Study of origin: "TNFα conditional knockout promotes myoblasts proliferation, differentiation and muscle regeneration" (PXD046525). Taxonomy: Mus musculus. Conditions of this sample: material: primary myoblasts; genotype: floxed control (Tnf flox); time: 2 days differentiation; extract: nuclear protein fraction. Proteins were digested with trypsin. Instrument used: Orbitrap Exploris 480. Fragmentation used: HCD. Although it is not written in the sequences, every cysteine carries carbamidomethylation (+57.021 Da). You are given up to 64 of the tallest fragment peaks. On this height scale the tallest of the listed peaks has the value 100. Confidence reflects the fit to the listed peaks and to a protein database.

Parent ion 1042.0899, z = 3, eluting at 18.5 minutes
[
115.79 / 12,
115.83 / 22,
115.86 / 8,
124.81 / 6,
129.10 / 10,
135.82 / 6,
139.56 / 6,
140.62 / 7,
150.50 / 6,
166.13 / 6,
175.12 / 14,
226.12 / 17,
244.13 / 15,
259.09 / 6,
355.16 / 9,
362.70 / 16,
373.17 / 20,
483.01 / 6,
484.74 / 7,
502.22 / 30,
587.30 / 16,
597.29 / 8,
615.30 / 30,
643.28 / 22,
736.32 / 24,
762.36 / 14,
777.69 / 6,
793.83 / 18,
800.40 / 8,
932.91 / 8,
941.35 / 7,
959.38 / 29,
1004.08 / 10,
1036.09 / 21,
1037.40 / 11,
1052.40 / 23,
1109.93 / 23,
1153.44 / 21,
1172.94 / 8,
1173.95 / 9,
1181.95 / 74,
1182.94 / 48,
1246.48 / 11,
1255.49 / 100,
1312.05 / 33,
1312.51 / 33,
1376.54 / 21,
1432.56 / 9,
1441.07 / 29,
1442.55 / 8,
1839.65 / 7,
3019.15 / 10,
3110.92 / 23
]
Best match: DKEEIFGSDADSEDDADSDDEDRGQAHR - very strong, 99%
Calculated mass: 3123.2409 Da; Mass error: +2.2 ppm; Intensity explained: 70%; Bond coverage: 15 of 27; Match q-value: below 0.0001; Precursor neutral mass: 3123.248 Da; Order not fixed by the main ion series: D1-K2, A10-D11, S12-D14, A16-D17, S18-D20, E21-D22, R23-H27
Peak annotations:
[
115.79 / 12 "n/a",
115.83 / 22 "n/a",
115.86 / 8 "n/a",
124.81 / 6 "n/a",
129.10 / 10 "n/a",
135.82 / 6 "n/a",
139.56 / 6 "n/a",
140.62 / 7 "n/a",
150.50 / 6 "n/a",
166.13 / 6 "n/a",
175.12 / 14 "y1",
226.12 / 17 "b2-18",
244.13 / 15 "b2",
259.09 / 6 "int. EE",
355.16 / 9 "b3-18",
362.70 / 16 "y6^2",
373.17 / 20 "b3",
483.01 / 6 "n/a",
484.74 / 7 "y8^2",
502.22 / 30 "b4",
587.30 / 16 "a5",
597.29 / 8 "b5-18",
615.30 / 30 "b5",
643.28 / 22 "y11^2",
736.32 / 24 "y13^2",
762.36 / 14 "b6",
777.69 / 6 "n/a",
793.83 / 18 "y14^2",
800.40 / 8 "n/a",
932.91 / 8 "n/a",
941.35 / 7 "n/a",
959.38 / 29 "y17^2",
1004.08 / 10 "n/a",
1036.09 / 21 "p-18^3",
1037.40 / 11 "n/a",
1052.40 / 23 "y19^2",
1109.93 / 23 "y20^2",
1153.44 / 21 "y21^2",
1172.94 / 8 "y22-18^2",
1173.95 / 9 "n/a",
1181.95 / 74 "y22^2",
1182.94 / 48 "n/a",
1246.48 / 11 "y23-18^2",
1255.49 / 100 "y23^2",
1312.05 / 33 "y24^2",
1312.51 / 33 "n/a",
1376.54 / 21 "y25^2",
1432.56 / 9 "y26-17^2",
1441.07 / 29 "y26^2",
1442.55 / 8 "n/a",
1839.65 / 7 "n/a",
3019.15 / 10 "n/a",
3110.92 / 23 "n/a"
]